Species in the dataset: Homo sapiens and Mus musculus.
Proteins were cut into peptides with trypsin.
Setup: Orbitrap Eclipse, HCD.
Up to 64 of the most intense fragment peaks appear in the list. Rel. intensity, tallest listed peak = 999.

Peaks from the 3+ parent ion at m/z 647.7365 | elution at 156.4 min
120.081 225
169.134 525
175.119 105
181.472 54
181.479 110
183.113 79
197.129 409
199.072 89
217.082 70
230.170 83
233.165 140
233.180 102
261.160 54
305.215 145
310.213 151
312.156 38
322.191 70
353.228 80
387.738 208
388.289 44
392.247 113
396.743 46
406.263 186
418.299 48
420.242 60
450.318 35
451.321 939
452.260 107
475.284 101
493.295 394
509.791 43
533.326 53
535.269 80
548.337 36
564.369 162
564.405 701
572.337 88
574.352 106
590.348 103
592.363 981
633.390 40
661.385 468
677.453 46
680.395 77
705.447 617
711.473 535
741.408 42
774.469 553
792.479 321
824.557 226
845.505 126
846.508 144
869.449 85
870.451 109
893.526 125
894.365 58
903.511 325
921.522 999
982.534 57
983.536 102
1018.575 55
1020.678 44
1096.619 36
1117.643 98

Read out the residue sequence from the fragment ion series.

At charge 3+, a precursor m/z of 647.7365 gives a neutral mass of 1940.188 Da.

y series | from C-terminus | start H2O + H+ (19.018):
y1 451.321: +432.303 = K(+304.21)
y2 564.405: +113.084 = L/I
y3 711.473: +147.068 = F
y4 824.557: +113.084 = L/I
y6 1020.678: +196.121 = maybe P + V; order not shown
Mass difference, last y ion to MH+: 920.52 = an unresolved gap

b series, N-terminal residue first, counted from a proton (1.007):
b1 392.247: +391.240 = S with the terminal +304.21
b2 493.295: +101.048 = T
b3 592.363: +99.068 = V
b4 705.447: +113.084 = L/I
b5 792.479: +87.032 = S
b6 921.522: +129.043 = E
b7 1018.575: +97.053 = P
b8 1117.643: +99.068 = V

The peptide in the match is [+304.2071]-STVLSEPVLFLK[+304.2071], at 1940.184 Da by calculation. These steps cannot tell L from I.

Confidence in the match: near certain, 99%
What each peak is: 120.081 (Imm-F), 169.134 (int(PV-CO)), 197.129 (int(PV)), 199.072 (int(SE-H2O)), 217.082 (int(SE)), 233.165 (int(LF-CO)), 261.160 (int(LF)), 305.215 (cleaved tag), 310.213 (int(PVL)), 392.247 (b1), 451.321 (y1), 475.284 (b2-H2O), 493.295 (b2), 564.369 (a3), 564.405 (y2), 574.352 (b3-H2O), 592.363 (b3), 677.453 (a4), 705.447 (b4), 711.473 (y3), 774.469 (b5-H2O), 792.479 (b5), 824.557 (y4), 893.526 (a6), 903.511 (b6-H2O), 921.522 (b6), 1018.575 (b7), 1020.678 (y6), 1117.643 (b8)